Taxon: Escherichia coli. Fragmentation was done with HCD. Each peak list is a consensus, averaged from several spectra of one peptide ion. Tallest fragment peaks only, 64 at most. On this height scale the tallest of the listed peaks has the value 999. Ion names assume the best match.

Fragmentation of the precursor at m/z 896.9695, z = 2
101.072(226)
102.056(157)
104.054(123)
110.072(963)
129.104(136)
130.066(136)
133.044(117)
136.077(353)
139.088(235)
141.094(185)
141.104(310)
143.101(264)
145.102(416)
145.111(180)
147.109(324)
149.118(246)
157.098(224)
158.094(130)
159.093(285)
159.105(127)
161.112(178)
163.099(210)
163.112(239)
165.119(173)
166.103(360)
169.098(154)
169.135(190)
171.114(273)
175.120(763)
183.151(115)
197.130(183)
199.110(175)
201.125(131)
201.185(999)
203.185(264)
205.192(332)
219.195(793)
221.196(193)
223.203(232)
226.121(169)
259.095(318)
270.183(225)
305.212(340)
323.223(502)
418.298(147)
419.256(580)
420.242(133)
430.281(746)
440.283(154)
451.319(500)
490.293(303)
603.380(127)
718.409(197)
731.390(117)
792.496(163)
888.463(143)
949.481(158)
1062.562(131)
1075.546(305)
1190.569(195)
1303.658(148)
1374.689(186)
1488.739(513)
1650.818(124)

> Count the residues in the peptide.
13 residues long.

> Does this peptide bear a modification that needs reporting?
Yes, this peptide carries an iTRAQ 8-plex tag on the N-terminus and carbamidomethylation on C5.

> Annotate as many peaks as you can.
175.120 [y1 +R], 430.281 [y4 +LAA], 731.390 [y6 +WD], 1075.546 [y9 +C[+57.0215]AL], 1190.569 [y10 +D], 1303.658 [y11 +L], 1374.689 [y12 +A], 419.256 [b1 +[+304.2054]-N], 490.293 [b2 +A], 603.380 [b3 +L], 718.409 [b4 +D], 949.481 [b6 +C[+57.0215]A], 1062.562 [b7 +L], 158.094 [y1-NH3], 888.463 [prec-NH3^2], 133.044 [immonium C(cam)], 159.093 [immonium W], 305.212 [tag ion]

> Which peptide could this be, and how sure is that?
[+304.2054]-NALDC[+57.0215]ALWDLAAR
Confidence in the match: 0.99